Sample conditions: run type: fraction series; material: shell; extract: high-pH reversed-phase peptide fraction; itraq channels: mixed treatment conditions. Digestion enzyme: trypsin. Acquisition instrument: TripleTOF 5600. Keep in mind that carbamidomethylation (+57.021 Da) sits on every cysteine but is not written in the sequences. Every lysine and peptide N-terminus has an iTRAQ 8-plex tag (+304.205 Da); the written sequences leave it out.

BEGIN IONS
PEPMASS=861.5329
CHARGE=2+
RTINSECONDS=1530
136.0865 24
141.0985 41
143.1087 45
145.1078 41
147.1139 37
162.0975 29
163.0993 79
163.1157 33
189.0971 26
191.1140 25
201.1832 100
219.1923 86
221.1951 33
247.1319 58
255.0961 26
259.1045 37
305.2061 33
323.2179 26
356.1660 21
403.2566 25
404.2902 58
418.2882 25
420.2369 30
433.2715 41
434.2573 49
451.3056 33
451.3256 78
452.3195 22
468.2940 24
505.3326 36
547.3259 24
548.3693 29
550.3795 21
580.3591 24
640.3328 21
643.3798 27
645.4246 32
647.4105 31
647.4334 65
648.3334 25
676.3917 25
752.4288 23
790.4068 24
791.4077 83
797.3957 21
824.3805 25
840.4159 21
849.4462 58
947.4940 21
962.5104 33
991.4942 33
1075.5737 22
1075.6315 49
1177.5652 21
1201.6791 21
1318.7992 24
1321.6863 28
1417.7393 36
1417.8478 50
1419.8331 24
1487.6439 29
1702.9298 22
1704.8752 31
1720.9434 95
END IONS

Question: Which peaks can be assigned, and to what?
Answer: y1 (451.33); y3 (647.43); b6 (849.45); b8 (1075.63); b2 (505.33); b4 (647.41); a3 (548.37); y10 (1318.80); y2 (550.38)

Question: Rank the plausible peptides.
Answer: VTAASDLIPVK 99%